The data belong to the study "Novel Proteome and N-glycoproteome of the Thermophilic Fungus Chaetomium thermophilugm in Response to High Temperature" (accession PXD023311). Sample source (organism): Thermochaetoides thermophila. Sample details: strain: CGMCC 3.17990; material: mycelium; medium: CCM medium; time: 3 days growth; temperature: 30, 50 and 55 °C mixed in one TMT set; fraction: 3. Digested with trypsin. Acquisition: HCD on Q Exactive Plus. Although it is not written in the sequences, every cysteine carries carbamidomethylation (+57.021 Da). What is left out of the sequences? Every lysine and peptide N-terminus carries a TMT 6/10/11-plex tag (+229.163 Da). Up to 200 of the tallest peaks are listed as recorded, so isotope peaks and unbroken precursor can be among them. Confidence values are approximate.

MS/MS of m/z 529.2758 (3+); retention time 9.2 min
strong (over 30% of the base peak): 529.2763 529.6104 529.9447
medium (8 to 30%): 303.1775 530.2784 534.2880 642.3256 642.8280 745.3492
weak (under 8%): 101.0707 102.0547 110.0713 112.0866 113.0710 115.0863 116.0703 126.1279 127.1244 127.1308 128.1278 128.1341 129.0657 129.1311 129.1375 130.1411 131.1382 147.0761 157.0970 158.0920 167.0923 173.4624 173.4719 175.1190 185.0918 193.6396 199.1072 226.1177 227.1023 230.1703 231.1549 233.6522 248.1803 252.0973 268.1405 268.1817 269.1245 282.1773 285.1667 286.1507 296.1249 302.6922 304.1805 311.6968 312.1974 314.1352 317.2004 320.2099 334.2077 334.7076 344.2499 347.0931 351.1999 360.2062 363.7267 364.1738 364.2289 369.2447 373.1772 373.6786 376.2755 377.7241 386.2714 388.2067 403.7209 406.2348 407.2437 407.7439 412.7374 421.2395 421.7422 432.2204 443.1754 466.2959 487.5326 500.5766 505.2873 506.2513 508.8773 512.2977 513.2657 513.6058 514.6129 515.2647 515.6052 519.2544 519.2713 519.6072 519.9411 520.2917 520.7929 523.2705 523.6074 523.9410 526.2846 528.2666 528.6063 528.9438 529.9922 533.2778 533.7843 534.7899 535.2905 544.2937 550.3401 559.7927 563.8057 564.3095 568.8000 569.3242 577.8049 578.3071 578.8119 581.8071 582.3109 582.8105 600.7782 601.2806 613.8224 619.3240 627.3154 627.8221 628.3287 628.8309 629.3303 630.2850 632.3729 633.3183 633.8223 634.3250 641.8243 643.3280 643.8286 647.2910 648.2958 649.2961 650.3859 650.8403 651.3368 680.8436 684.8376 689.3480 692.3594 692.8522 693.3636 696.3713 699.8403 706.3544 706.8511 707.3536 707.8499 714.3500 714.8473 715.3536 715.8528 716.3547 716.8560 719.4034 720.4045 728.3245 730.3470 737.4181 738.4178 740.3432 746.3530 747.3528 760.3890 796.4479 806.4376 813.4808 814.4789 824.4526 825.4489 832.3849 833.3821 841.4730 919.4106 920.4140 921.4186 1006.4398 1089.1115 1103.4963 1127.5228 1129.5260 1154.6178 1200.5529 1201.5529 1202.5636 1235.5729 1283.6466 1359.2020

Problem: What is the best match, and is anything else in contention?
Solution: RPPSSSPESEQR
Conf.: near certain
Other possibilities: none in contention

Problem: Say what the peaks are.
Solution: imm Q 101.0707; imm E 102.0547; imm R-NH3 112.0866; reporter ion 126.1279; reporter ion 127.1244; reporter ion 127.1308; reporter ion 128.1278; reporter ion 128.1341; reporter ion 129.1311; reporter ion 129.1375; reporter ion 130.1411; reporter ion 131.1382; int. PS-CO 157.0970; y1-NH3 158.0920; y1 175.1190; int. PS 185.0918; b1^2 193.6396; int. PE-CO 199.1072; int. PE 227.1023; tag ion 230.1703; b2-NH3^2 233.6522; b3-NH3^2 282.1773; y2-H2O 285.1667; y2-NH3 286.1507; int. SPE-H2O 296.1249; y2 303.1775; y2 13C 304.1805; int. SPE 314.1352; b4^2 334.2077; b4^2 13C 334.7076; y6-H2O^2 364.1738; y6^2 373.1772; y6^2 13C 373.6786; b5^2 377.7241; b1 386.2714; b6^2 421.2395; b6^2 13C 421.7422; y3 432.2204; int. PESE 443.1754; b2-NH3 466.2959; y4 519.2544; precursor-H2O^3 523.2705; precursor-H2O^3 13C 523.6074; precursor-H2O^3 13C2 523.9410; precursor^3 529.2763; precursor^3 13C 529.6104; precursor^3 13C2 529.9447; precursor^3 13C3 530.2784; b8^2 534.2880; b8^2 13C 534.7899; b8^2 13C2 535.2905; b9-H2O^2 568.8000; b9^2 577.8049; b9^2 13C 578.3071; b9^2 13C2 578.8119; y11^2 600.7782; y11^2 13C 601.2806; y5-H2O 630.2850; b10-H2O^2 633.3183; b10-H2O^2 13C 633.8223; b10-H2O^2 13C2 634.3250; b10^2 642.3256; b10^2 13C 642.8280; b10^2 13C2 643.3280; b10^2 13C3 643.8286; y5 648.2958; y5 13C 649.2961; b4-NH3 650.3859; b11^2 706.3544; b11^2 13C 706.8511; b11^2 13C2 707.3536; b11^2 13C3 707.8499; y6-NH3 728.3245; b5-NH3 737.4181; b5-NH3 13C 738.4178; y6 745.3492; y6 13C 746.3530; y6 13C2 747.3528; a6 813.4808; a6 13C 814.4789; b6-NH3 824.4526; b6-NH3 13C 825.4489; y7 832.3849; y7 13C 833.3821; b6 841.4730; y8 919.4106; y8 13C 920.4140; y8 13C2 921.4186; y9 1006.4398; y10 1103.4963; y11 1200.5529; y11 13C 1201.5529; y11 13C2 1202.5636; b10 1283.6466

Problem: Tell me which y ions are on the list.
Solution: y1, y2, y3, y4, y5, y6, y7, y8, y9, y10 and y11.